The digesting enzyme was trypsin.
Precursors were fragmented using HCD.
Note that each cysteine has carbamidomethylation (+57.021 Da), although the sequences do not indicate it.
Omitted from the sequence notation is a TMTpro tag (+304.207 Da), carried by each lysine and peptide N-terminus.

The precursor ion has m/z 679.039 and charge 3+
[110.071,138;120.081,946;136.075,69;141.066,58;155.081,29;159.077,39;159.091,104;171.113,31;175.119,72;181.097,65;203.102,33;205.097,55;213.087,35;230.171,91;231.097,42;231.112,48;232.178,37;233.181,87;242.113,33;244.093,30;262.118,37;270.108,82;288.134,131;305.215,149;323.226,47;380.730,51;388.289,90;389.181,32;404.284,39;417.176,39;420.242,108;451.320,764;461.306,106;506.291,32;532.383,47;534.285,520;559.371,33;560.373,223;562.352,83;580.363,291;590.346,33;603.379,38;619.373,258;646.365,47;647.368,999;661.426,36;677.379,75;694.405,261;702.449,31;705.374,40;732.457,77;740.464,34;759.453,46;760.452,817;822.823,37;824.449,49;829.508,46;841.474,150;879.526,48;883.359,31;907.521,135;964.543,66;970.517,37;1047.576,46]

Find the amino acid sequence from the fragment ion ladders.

The precursor at m/z 679.039, charge 3+, has a neutral mass of 2034.095 Da.

y series (read from the C-terminus; start 19.018, water plus a proton):
y1 451.320: +432.302 = K(+304.21)
y2 580.363: +129.043 = E
y3 694.405: +114.042 = N
y4 841.474: +147.069 = F
y5 970.517: +129.043 = E
From the final y ion to the full peptide (MH+): 1064.59 = residues not identified by this step

We read the b series from the N-terminus, starting from a proton (1.007):
b1 420.242: +419.235 = D with the terminal +304.21
b2 534.285: +114.043 = N
b3 647.368: +113.083 = L/I
b4 760.452: +113.084 = L/I
b5 907.521: +147.069 = F
b6 964.543: +57.022 = G

Between the cleavages of b 964.543 and y 970.517, by the precursor mass: 101.05 = T

Peptide: DNILFGTEFNEK | calculated mass: 2034.092 Da. The ladders do not distinguish L from I.

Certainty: 0.99
Peak identities: immonium F at 120.08 | int GT-H2O at 141.07 | int GT at 159.08 | int TE-CO at 203.10 | int FG at 205.10 | int TE-H2O at 213.09 | int TE at 231.10 | int NE at 244.09 | int FN at 262.12 | cleaved tag at 305.22 | b1 at 420.24 | y1 at 451.32 | a2 at 506.29 | b2 at 534.29 | y2-H2O at 562.35 | y2 at 580.36 | a3 at 619.37 | b3 at 647.37 | y3-NH3 at 677.38 | y3 at 694.41 | a4 at 732.46 | b4 at 760.45 | y4-NH3 at 824.45 | y4 at 841.47 | a5 at 879.53 | b5 at 907.52 | b6 at 964.54 | y5 at 970.52 | b7-H2O at 1047.58